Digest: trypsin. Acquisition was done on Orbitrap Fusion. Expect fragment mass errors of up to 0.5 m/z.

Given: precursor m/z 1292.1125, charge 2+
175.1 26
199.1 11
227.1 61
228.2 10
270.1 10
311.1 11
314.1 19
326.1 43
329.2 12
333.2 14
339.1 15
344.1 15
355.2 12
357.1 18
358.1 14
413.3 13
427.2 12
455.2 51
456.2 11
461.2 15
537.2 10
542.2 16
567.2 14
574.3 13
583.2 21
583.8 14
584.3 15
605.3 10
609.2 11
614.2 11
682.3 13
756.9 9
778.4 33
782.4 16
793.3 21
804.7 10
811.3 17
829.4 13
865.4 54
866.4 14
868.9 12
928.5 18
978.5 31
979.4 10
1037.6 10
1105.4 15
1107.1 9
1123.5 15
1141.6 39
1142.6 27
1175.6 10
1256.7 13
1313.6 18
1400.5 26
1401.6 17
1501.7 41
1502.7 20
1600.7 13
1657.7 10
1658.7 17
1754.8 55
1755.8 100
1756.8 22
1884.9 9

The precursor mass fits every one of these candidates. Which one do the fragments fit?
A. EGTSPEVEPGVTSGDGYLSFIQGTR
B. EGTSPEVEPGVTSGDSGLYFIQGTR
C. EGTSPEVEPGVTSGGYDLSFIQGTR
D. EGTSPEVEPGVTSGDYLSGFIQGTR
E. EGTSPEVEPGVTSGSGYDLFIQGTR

D

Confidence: very high, 99%
Peak assignments: 1754.8 = y17 | 865.4 = y8 | 1501.7 = y14 | 1141.6 = y10 | 778.4 = y7 | 978.5 = y9 | 1142.6 = y10 isotope | 175.1 = y1 | 1400.5 = y13 | 583.2 = b6-18 | 1502.7 = y14 isotope | 357.1 = b4-18 | 1313.6 = y12 | 1401.6 = y13 isotope | 811.3 = b8-18 | 461.2 = y4 | 1123.5 = y10-18 | 333.2 = y3 | 866.4 = y8 isotope | 1256.7 = y11 | 574.3 = y5 | 829.4 = b8 or y16^2 | 682.3 = b7-18 | 1600.7 = y15 | 868.9 = y17-18^2 | 979.4 = y9 isotope | 1657.7 = y16 | 270.1 = b3-18